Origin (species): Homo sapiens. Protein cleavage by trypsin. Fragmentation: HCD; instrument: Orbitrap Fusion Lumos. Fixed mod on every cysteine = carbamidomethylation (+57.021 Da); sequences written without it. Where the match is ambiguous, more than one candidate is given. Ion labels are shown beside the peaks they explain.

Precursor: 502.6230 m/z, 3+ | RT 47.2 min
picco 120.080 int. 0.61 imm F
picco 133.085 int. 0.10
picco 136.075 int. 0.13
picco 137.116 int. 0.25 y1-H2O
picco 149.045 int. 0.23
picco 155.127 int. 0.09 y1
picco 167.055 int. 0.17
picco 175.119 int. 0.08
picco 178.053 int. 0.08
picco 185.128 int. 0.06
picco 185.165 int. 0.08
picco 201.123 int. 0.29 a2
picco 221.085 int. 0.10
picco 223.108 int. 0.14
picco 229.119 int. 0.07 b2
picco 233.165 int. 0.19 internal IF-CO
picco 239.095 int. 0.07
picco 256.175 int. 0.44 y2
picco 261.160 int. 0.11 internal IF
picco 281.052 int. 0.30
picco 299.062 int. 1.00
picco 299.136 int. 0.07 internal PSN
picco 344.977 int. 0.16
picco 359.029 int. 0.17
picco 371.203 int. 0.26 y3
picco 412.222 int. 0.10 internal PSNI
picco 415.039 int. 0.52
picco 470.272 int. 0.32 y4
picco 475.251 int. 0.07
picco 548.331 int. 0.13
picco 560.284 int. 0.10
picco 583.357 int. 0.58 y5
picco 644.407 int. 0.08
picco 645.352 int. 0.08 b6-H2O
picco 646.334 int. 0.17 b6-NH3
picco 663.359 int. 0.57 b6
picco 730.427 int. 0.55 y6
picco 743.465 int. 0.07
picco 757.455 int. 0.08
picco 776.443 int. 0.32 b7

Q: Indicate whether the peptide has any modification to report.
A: The answer is yes: a heavy SILAC label on K3 and a heavy SILAC label on K13.

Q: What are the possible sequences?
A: DLK[Label:13C(6)15N(2)]PSNIFLVDTK[Label:13C(6)15N(2)], near certain